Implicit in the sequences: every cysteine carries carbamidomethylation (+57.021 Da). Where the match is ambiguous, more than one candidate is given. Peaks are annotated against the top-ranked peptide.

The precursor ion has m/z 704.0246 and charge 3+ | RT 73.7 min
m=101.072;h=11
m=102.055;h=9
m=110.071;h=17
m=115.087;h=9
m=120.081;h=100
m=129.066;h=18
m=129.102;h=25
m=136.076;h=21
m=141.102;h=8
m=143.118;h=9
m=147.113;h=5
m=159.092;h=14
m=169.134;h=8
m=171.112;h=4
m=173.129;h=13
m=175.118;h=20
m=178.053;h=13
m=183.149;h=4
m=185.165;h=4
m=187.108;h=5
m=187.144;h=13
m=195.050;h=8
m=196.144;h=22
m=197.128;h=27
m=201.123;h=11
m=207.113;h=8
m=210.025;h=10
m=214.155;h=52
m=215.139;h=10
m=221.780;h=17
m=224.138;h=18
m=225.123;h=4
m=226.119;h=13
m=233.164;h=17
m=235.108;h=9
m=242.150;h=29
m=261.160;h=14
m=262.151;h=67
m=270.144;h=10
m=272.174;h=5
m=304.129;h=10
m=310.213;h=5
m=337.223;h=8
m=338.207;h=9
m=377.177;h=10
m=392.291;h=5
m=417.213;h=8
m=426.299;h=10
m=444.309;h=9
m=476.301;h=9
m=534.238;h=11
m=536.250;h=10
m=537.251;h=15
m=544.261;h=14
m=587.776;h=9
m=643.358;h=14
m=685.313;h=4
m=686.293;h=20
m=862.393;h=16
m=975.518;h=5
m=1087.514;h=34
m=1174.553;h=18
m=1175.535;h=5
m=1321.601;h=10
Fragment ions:
a1 101.072
imm(F) 120.081
internal-SL-28 173.129
y1 175.118
internal-SL 201.123
internal-FS-28 207.113
a2 214.155
b2-18 224.138
b2-17 225.123
internal-PQ 226.119
internal-IF-28 233.164
internal-FS 235.108
b2 242.150
internal-IF 261.160
y2 262.151
b3-18 337.223
b3-17 338.207
y3 377.177
y10^2+ 544.261
y11^2+ 587.776
y8 862.393
y10 1087.514
y11 1174.553
y12 1321.601
First choice: QIIFSSLFSPQGNKADDSR
Confidence: 0.90
Modified residues: none
Formula: C92H144N26O31
Calculated mass: 2109.0491 Da
Mass error: +1.4 ppm
Share of listed intensity explained: 54%
Bonds covered: 8 of 18
Source protein: Integrator complex subunit 15 (INTS15, Q96N11)
Location: 92-110
Precursor neutral mass: 2109.052 Da
Residues the ladder does not order: Q1-I2, I3-L7, P10-Q11, G12-D16

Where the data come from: organism=Homo sapiens. The sample: material: colon tissue; method: LC-MS/MS, Q Exactive HF. Digestion: trypsin. Fragmentation method: HCD.